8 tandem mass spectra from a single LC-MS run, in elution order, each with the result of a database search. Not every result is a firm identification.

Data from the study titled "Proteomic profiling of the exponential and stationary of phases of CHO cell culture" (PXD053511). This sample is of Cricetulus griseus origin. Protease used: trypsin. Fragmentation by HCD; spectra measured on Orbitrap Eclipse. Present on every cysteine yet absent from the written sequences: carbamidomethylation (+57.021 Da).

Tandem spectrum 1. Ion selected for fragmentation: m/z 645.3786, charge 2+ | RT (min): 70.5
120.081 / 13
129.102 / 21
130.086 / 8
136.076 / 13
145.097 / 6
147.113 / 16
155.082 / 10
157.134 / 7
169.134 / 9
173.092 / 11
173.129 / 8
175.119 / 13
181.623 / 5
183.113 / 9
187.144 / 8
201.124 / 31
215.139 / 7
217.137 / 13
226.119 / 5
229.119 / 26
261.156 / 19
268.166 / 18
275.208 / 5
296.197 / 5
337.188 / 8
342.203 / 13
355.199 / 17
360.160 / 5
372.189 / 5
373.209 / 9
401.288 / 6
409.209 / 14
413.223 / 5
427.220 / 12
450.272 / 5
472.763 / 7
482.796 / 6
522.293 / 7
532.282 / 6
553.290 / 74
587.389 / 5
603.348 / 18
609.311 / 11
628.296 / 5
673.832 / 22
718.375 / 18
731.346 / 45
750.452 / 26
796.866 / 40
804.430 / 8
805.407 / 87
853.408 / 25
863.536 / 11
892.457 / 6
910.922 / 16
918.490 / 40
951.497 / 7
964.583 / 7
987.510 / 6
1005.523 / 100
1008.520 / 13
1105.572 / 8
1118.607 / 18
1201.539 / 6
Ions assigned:
- 147.11: y1 +K
- 275.21: y2 +K
- 587.39: y5 +QAL
- 750.45: y6 +Y
- 863.54: y7 +I
- 964.58: y8 +T
- 482.80: y8 2+
- 427.22: b4
- 129.10: y1-H2O
- 130.09: y1-NH3
- 409.21: b4-H2O
- 522.29: b5-H2O
- 136.08: immonium Y
ID: [Gln->pyro-Glu]-QTLTIYQALKK, probability 0.90
Share of listed intensity explained: 15% | Measured neutral mass: 1288.743 Da
Probable second peptide in the scan: ATISLSDSDLLR (2+), giving b2 173.09, y1 175.12, b4 373.21, y3 401.29, y5 603.35, y6 718.38, y7 805.41, y8 918.49, y9 1005.52, y10 1118.61

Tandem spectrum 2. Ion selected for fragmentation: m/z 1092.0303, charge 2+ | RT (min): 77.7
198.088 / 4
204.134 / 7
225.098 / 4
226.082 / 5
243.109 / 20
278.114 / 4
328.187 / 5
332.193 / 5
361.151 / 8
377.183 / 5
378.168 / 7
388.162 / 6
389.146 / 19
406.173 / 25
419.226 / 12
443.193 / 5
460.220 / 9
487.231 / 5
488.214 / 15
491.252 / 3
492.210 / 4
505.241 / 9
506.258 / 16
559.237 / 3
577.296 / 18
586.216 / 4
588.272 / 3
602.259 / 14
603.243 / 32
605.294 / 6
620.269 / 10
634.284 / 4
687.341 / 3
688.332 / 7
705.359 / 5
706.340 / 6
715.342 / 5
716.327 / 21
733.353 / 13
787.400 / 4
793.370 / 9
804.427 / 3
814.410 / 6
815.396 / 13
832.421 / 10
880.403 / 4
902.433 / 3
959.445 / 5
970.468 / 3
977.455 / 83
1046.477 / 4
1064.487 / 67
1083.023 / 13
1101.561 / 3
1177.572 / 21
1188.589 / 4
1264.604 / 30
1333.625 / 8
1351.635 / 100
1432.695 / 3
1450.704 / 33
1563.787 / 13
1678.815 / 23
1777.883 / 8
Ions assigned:
- 204.13: y2 +GK
- 332.19: y3 +Q
- 419.23: y4 +S
- 506.26: y5 +S
- 577.30: y6 +A
- 706.34: y7 +E
- 793.37: y8 +S
- 880.40: y9 +S
- 977.46: y10 +P
- 1064.49: y11 +S
- 1177.57: y12 +L
- 1264.60: y13 +S
- 1351.64: y14 +S
- 1450.70: y15 +V
- 1563.79: y16 +L
- 1678.82: y17 +D
- 1777.88: y18 +V
- 243.11: b2 +QN
- 406.17: b3 +Y
- 505.24: b4 +V
- 620.27: b5 +D
- 733.35: b6 +L
- 832.42: b7 +V
- 688.33: y7-H2O
- 959.45: y10-H2O
- 1046.48: y11-H2O
- 1333.63: y14-H2O
- 1432.70: y15-H2O
- 225.10: b2-H2O
- 226.08: b2-NH3
- 388.16: b3-H2O
- 389.15: b3-NH3
- 487.23: b4-H2O
- 488.21: b4-NH3
- 602.26: b5-H2O
- 603.24: b5-NH3
- 715.34: b6-H2O
- 716.33: b6-NH3
- 814.41: b7-H2O
- 815.40: b7-NH3
- 902.43: b8-NH3
- 1101.56: b10-H2O
- 1188.59: b11-H2O
- 705.36: a6
- 804.43: a7
- 1083.02: precursor-H2O 2+
- 278.11: NY internal
- 328.19: VDL internal
- 377.18: NYV internal
- 378.17: YVD internal
- 491.25: YVDL internal
- 492.21: NYVD internal
- 559.24: PSSEAS internal
ID: QNYVDLVSSLSPSSEASSQGK, probability 0.99
Share of listed intensity explained: 94% | Measured neutral mass: 2182.046 Da

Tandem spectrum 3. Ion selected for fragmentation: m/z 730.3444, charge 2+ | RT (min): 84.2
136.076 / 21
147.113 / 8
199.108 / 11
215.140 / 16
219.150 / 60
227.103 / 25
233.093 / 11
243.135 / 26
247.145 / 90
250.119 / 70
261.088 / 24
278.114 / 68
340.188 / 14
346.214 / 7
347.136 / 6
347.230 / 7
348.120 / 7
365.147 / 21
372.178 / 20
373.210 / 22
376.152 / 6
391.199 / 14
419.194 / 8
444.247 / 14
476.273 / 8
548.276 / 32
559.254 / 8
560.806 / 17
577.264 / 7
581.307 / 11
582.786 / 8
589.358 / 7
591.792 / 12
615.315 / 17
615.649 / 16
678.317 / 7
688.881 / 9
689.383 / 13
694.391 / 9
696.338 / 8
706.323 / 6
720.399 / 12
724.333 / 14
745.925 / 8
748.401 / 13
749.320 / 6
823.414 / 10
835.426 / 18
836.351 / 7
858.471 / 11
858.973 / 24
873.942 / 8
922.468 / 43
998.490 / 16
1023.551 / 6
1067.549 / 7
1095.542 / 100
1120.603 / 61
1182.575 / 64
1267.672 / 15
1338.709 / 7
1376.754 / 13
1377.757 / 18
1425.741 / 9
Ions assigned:
- 147.11: y1 +K
- 347.23: y3 +SI
- 476.27: y4 +E
- 589.36: y5 +L
- 720.40: y6 +M
- 835.43: y7 +D
- 998.49: y8 +Y
- 1095.54: y9 +P
- 548.28: y9 2+
- 1182.58: y10 +S
- 591.79: y10 2+
- 278.11: b2 +NY
- 365.15: b3 +S
- 582.79: y10-H2O 2+
- 261.09: b2-NH3
- 347.14: b3-H2O
- 348.12: b3-NH3
- 250.12: a2
- 215.14: LE-CO internal
- 243.14: LE internal
- 376.15: PYD internal
- 749.32: PYDMLE internal
- 136.08: immonium Y
ID: NYSPYDMLESIK, probability 0.99
Share of listed intensity explained: 45% | Measured neutral mass: 1458.674 Da
Probable second peptide in the scan: VFVPTGYSAFPSEILHAPEK (3+), giving b2 247.15, b3 346.21, y3 373.21, y4 444.25, y5 581.31, y6 694.39, b9 922.47, y9 1023.55, y10 1120.60, y11 1267.67, y12 1338.71, y13 1425.74

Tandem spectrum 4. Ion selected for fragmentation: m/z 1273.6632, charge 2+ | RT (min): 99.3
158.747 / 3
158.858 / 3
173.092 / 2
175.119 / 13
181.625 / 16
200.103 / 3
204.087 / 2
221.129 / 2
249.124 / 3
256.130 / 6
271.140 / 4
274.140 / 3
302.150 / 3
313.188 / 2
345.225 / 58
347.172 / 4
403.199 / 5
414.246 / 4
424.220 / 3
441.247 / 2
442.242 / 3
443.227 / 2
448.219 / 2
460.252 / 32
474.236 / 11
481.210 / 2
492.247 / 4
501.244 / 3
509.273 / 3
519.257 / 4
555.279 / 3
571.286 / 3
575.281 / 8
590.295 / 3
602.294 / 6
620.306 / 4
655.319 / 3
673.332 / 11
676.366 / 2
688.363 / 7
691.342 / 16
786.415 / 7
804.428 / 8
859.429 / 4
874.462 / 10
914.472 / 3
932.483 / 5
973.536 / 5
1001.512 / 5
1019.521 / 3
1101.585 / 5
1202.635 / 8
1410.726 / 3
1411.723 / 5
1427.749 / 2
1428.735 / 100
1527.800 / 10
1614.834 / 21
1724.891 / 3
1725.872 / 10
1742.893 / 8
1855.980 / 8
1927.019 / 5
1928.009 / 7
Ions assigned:
- 175.12: y1 +R
- 345.23: y3 +GL
- 1101.59: y11
- 1202.64: y12 +T
- 414.25: y4-H2O
- 1725.87: y17-H2O
- 688.36: b7-H2O
ID: LASFSLSPPSPYPTTVGPVESSGLR, probability 0.60
Measured neutral mass: 2545.312 Da

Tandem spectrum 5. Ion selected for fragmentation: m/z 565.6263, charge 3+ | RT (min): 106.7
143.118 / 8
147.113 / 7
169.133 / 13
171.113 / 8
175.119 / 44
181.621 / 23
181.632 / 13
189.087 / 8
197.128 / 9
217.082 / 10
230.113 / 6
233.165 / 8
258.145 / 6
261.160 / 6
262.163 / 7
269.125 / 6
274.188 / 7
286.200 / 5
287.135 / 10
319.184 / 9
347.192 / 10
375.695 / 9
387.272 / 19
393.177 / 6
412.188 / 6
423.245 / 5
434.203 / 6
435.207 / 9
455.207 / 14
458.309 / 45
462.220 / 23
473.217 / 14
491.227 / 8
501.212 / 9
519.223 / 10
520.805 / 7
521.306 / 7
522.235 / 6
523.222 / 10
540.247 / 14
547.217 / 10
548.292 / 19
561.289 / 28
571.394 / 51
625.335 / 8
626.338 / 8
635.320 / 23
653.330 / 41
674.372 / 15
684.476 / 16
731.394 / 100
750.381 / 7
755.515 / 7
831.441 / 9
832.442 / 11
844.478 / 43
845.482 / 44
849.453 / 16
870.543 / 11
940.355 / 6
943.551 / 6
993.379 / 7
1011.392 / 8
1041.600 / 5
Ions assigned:
- 175.12: y1 +R
- 274.19: y2 +V
- 387.27: y3 +I
- 458.31: y4 +A
- 571.39: y5 +L
- 286.20: y5 2+
- 684.48: y6 +L
- 755.52: y7 +A
- 870.54: y8 +D
- 217.08: b2 +SE
- 940.36: b9
- 1011.39: b10 +A
- 993.38: b10-H2O
- 189.09: a2
ID: SETSGSFEDALLAIVR, probability 0.99
Share of listed intensity explained: 26% | Measured neutral mass: 1693.857 Da

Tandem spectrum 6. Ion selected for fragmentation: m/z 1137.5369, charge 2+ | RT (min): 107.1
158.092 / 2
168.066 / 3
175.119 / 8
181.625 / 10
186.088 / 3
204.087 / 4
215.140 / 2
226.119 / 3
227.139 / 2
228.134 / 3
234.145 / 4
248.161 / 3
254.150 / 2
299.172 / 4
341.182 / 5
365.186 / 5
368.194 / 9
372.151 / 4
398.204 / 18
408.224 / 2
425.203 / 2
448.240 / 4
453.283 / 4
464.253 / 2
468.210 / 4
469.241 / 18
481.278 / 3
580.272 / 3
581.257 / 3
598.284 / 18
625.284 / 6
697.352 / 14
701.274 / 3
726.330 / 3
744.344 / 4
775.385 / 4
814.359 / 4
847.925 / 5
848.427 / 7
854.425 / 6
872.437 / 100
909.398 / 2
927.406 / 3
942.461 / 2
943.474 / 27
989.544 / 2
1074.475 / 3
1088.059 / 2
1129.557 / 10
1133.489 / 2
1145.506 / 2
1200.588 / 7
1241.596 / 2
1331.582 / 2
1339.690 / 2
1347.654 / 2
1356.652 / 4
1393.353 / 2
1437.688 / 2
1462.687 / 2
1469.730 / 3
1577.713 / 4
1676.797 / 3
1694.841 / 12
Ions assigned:
- 248.16: y2 +TK
- 448.24: y4 +AE
- 775.39: y7 +PTE
- 872.44: y8 +P
- 943.47: y9 +A
- 1129.56: y10 +W
- 1200.59: y11 +A
- 1347.65: y12 +F
- 1462.69: y13 +D
- 1577.71: y14 +D
- 227.14: b2 +[Acetyl]-AL
- 341.18: b3 +N
- 398.20: b4 +G
- 469.24: b5 +A
- 598.28: b6 +E
- 697.35: b7 +V
- 927.41: b9 +DD
- 1074.48: b10 +F
- 1145.51: b11 +A
- 1331.58: b12 +W
- 854.43: y8-H2O
- 580.27: b6-H2O
- 581.26: b6-NH3
- 909.40: b9-H2O
- 228.13: LN internal
- 372.15: NGAE internal
- 425.20: PPTE internal
- 625.28: PPTEAE internal
ID: [Acetyl]-ALNGAEVDDFAWAPPTEAETK, probability 0.99
Share of listed intensity explained: 67% | Measured neutral mass: 2273.059 Da

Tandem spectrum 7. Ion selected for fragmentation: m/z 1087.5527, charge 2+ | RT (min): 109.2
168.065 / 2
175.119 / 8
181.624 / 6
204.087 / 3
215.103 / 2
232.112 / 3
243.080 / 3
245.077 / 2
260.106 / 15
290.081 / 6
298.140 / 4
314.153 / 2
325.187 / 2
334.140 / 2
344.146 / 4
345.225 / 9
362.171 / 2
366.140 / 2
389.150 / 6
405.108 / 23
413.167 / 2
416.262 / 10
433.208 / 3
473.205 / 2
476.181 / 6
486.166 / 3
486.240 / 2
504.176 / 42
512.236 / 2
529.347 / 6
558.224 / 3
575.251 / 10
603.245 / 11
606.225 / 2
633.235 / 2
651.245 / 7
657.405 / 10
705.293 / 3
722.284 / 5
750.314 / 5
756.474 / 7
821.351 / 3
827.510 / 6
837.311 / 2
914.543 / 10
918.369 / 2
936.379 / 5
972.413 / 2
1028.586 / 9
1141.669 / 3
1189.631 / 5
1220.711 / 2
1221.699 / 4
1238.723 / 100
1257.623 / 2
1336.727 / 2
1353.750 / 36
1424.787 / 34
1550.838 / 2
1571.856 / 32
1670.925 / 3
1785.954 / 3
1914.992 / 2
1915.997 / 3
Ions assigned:
- 175.12: y1 +R
- 345.23: y3 +GL
- 416.26: y4 +A
- 529.35: y5 +L
- 657.41: y6 +Q
- 756.47: y7 +V
- 827.51: y8 +A
- 914.54: y9 +S
- 1028.59: y10 +N
- 1141.67: y11 +L
- 1238.72: y12 +P
- 1353.75: y13 +D
- 1424.79: y14 +A
- 1571.86: y15 +F
- 1670.93: y16 +V
- 1785.95: y17 +D
- 1914.99: y18 +E
- 260.11: b2 +VC
- 389.15: b3 +E
- 504.18: b4 +D
- 603.25: b5 +V
- 750.31: b6 +F
- 821.35: b7 +A
- 936.38: b8 +D
- 1220.71: y12-H2O
- 1221.70: y12-NH3
- 1336.73: y13-NH3
- 486.17: b4-H2O
- 918.37: b8-H2O
- 232.11: a2
- 476.18: a4
- 575.25: a5
- 215.10: DV internal
- 245.08: ED internal
- 290.08: CE internal
- 325.19: PLN internal
- 334.14: FAD internal
- 344.15: EDV internal
- 362.17: DVF internal
- 405.11: CED internal
- 433.21: DVFA internal
- 1916.00: y18 M+1
ID: VCEDVFADPLNSAVQLAGLR, probability 0.99
Share of listed intensity explained: 88% | Measured neutral mass: 2173.091 Da

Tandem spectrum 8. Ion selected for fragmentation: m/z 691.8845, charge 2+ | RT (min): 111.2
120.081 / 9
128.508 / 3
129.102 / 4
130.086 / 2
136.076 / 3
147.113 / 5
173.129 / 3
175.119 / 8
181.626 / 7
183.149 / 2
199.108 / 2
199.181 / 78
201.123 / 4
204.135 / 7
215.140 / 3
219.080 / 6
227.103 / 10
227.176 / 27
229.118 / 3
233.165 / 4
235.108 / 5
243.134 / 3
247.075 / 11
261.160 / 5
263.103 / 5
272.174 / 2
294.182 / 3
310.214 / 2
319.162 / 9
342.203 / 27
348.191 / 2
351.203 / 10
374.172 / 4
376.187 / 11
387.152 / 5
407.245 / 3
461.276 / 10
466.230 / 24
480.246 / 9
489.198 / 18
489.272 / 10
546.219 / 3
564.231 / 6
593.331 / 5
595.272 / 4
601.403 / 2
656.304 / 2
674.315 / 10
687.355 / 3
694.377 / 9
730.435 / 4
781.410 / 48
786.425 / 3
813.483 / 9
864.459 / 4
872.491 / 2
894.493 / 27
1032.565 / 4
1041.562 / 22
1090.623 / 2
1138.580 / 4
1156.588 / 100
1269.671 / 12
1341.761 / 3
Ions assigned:
- 147.11: y1 +K
- 294.18: y2 +F
- 351.20: y3 +G
- 480.25: y4 +E
- 593.33: y5 +L
- 694.38: y6 +T
- 781.41: y7 +S
- 894.49: y8 +L
- 1041.56: y9 +F
- 1156.59: y10 +D
- 1269.67: y11 +I
- 227.18: b2 +II
- 342.20: b3 +D
- 489.27: b4 +F
- 1032.57: b9
- 129.10: y1-H2O
- 130.09: y1-NH3
- 1138.58: y10-H2O
- 199.18: a2
- 461.28: a4
- 173.13: LS-CO internal
- 201.12: LS internal
- 215.14: TL internal
- 229.12: ID internal
- 233.17: FL-CO internal
- 235.11: DF-CO internal
- 243.13: LE internal
- 261.16: FL internal
- 263.10: DF internal
- 348.19: FLS internal
- 376.19: IDF internal
- 120.08: immonium F
ID: IIDFLSTLEGFK, probability 0.99
Share of listed intensity explained: 72% | Measured neutral mass: 1381.754 Da